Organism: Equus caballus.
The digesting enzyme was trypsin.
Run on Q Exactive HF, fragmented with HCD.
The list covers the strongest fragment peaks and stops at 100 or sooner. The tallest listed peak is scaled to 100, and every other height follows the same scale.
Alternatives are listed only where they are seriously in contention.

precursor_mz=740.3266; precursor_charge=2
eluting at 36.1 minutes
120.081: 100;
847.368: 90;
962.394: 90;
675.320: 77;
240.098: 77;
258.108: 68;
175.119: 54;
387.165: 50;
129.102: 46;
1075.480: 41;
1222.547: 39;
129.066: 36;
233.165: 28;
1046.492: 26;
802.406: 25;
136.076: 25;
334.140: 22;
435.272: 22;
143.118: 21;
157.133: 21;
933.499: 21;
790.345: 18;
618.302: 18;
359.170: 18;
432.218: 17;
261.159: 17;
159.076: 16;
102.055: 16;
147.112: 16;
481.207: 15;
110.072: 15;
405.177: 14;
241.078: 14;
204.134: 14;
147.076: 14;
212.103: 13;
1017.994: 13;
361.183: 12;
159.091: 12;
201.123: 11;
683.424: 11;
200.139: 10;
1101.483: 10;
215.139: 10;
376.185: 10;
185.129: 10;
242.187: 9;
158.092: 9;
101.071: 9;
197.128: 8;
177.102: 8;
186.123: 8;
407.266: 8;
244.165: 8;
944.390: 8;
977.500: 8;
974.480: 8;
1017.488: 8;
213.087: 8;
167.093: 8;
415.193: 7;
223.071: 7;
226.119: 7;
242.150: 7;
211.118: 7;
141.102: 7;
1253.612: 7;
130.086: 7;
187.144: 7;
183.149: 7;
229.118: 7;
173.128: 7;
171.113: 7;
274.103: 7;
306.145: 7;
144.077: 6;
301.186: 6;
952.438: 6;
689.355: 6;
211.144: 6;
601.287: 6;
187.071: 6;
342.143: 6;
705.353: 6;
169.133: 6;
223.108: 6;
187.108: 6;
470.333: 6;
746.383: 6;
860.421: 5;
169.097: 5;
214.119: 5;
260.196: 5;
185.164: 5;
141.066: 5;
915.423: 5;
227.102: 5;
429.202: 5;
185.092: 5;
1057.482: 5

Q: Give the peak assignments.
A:
175.119	y1
361.183	y2
432.218	y3
618.302	y4
675.320	y5
790.345	y6
847.368	y7
962.394	y8
1075.480	y9
1222.547	y10
258.108	b2
405.177	b3
158.092	y1-NH3
415.193	y3-NH3
944.390	y8-H2O
240.098	b2-H2O
241.078	b2-NH3
387.165	b3-H2O
102.055	a1
201.123	internal LD-CO
229.118	internal LD
233.165	internal FL-CO
261.159	internal FL
376.185	internal FLD
101.071	Imm-Q
120.081	Imm-F
159.091	Imm-W

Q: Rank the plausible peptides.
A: EQFLDGDGWAE(cam)R (probable, 90%)